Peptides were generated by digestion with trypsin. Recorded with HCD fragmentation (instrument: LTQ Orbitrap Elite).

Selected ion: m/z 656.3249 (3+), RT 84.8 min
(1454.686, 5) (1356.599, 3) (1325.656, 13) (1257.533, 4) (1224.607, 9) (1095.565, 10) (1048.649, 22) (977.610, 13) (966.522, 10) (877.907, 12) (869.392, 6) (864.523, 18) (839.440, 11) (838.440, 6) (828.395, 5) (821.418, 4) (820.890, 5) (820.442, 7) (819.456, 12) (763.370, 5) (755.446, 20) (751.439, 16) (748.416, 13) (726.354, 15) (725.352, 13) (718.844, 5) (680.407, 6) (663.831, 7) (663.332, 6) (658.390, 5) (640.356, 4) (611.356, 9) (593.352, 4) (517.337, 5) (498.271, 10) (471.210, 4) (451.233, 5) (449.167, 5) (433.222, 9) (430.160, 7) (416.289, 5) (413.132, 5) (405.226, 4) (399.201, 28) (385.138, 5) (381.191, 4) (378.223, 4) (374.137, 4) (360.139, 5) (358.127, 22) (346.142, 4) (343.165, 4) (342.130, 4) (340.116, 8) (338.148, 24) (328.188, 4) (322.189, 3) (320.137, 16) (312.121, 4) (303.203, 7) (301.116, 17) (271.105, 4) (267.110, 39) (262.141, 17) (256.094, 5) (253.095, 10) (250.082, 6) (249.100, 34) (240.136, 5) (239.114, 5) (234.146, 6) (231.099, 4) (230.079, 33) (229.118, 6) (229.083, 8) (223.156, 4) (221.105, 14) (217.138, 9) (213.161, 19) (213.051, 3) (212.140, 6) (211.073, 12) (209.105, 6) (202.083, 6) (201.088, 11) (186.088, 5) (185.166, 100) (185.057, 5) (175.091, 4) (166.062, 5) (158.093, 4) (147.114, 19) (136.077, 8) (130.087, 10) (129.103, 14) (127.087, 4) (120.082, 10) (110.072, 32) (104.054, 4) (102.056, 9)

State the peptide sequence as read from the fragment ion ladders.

Precursor neutral mass is 1965.953 Da (m/z 656.3249, charge state 3+).

y ions: C-terminus first, starting mass water plus a proton (19.018):
y1 147.114: +128.096 = K
y2 262.141: +115.027 = D
y3 399.201: +137.060 = H
y4 498.271: +99.070 = V
y5 611.356: +113.085 = L/I
y6 748.416: +137.060 = H
y7 819.456: +71.040 = A
y8 966.522: +147.066 = F
y9 1095.565: +129.043 = E
y10 1224.607: +129.042 = E
y11 1325.656: +101.049 = T
Interval from the last y ion to the full peptide (MH+): 641.30 = a gap, not read here

The b series goes from the N-terminus, and its starting value is a proton (1.007):
b2 213.161: +212.154 = a gap consistent with L/I + V
b3 328.188: +115.027 = D

Given the precursor mass, the b ion at 328.188 and the y ion at 1325.656 break bonds that are 314.12 apart: a gap consistent with Q + W

The steps fix (212.154 Da)D(314.12 Da)TEEFAHLVHDK, where a mass stands for residues that they leave open. Mass does not tell L from I, so L stands for either.

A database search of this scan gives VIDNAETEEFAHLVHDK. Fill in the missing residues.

VI accounts for the 212.154 gap (calc. 212.152).
NAE accounts for the 314.12 gap (calc. 314.123).
The peptide's calculated mass is 1965.943 Da.

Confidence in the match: 0.99
Identified fragments: immonium E (102.056); immonium H (110.072); immonium F (120.082); y1-H2O (129.103); y1-NH3 (130.087); y1 (147.114); a2 (185.166); b2 (213.161); y2 (262.141); internal DNA (301.116); internal AHL (322.189); b3 (328.188); internal IDN (343.165); y3-H2O (381.191); y3 (399.201); internal DNAE (430.160); y4 (498.271); y5 (611.356); y11++ (663.332); y11++ M+1 (663.831); y12-H2O++ (718.844); b7-H2O (725.352); b13-H2O++ (726.354); y6 (748.416); y13++ (763.370); y7 (819.456); y15-NH3++ (869.392); y15++ (877.907); y8 (966.522); y9 (1095.565); y10 (1224.607); y11 (1325.656)